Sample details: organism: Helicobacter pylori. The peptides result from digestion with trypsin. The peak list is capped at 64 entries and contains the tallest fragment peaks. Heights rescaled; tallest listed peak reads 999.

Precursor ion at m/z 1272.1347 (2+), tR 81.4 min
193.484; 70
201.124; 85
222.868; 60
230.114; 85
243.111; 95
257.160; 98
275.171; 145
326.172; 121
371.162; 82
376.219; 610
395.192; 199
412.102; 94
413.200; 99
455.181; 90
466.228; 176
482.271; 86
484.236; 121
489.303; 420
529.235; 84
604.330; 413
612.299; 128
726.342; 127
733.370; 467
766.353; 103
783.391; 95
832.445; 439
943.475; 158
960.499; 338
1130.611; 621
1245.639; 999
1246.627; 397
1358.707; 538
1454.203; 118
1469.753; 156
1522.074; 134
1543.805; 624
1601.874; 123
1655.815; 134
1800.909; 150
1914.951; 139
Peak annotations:
- 275.171: y2 +QK
- 376.219: y3 +T
- 489.303: y4 +L
- 604.330: y5 +D
- 733.370: y6 +E
- 832.445: y7 +V
- 960.499: y8 +Q
- 1130.611: y10 +GL
- 1245.639: y11 +N(deam)
- 1358.707: y12 +L
- 1543.805: y14 +GQ
- 257.160: y2-H2O
- 943.475: y8-NH3
- 1469.753: y13-NH3
- 326.172: b3-H2O
- 413.200: b4-H2O
- 484.236: b5-H2O
- 612.299: b6-H2O
- 726.342: b7-H2O
- 201.124: int(IS)
- 230.114: int(TQ)
- 243.111: int(QN)
- 371.162: int(AQNG)
- 1246.627: y11 isotope
Likeliest peptide: ETISAQNGAQGQLN(deam)GLQVEDLTQK
Match probability: 0.90
Close rivals: none close
Formula: C105H175N31O42
Monoisotopic mass: 2542.2511 Da
Intensity explained: 80%
Backbone bonds with an ion: 11 of 23
Measured neutral mass: 2542.255 Da
Residues the ladder does not order: E1-Q10, G11-Q12, G15-L16, Q23-K24